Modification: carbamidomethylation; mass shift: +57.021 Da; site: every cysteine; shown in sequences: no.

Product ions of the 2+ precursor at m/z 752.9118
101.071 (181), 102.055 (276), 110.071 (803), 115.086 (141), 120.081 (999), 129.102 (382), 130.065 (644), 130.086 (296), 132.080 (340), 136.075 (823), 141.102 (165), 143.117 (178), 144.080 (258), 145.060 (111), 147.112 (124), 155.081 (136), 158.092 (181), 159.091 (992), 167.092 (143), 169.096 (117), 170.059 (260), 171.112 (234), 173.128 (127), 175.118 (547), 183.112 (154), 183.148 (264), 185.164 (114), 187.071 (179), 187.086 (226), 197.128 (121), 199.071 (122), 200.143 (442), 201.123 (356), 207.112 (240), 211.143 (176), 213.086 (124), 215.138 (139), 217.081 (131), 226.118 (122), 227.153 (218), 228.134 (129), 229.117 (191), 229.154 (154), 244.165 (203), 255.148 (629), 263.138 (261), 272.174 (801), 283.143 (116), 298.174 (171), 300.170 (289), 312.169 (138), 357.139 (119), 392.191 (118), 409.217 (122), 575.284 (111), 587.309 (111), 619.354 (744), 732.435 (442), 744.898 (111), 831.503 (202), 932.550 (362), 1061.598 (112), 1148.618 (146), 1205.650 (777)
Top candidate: WLGSETVLPISFR
Probability: 0.99
Calculated monoisotopic mass: 1503.8086 Da | Precursor error: +0.3 ppm | Explained intensity: 40% | Cleavages seen: 9 of 12 | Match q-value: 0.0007
Annotated peaks:
- 102.055: Imm-E
- 120.081: Imm-F
- 158.092: y1-17
- 159.091: Imm-W
- 175.118: y1
- 272.174: a2
- 298.174: PIS internal
- 300.170: b2
- 392.191: y3-17
- 409.217: y3
- 619.354: y5
- 732.435: y6
- 831.503: y7
- 932.550: y8
- 1061.598: y9
- 1148.618: y10
- 1205.650: y11

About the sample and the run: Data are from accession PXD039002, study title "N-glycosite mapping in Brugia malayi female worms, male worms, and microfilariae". The sample originates from Brugia malayi. Protease used: trypsin. Instrument: Q Exactive, HCD.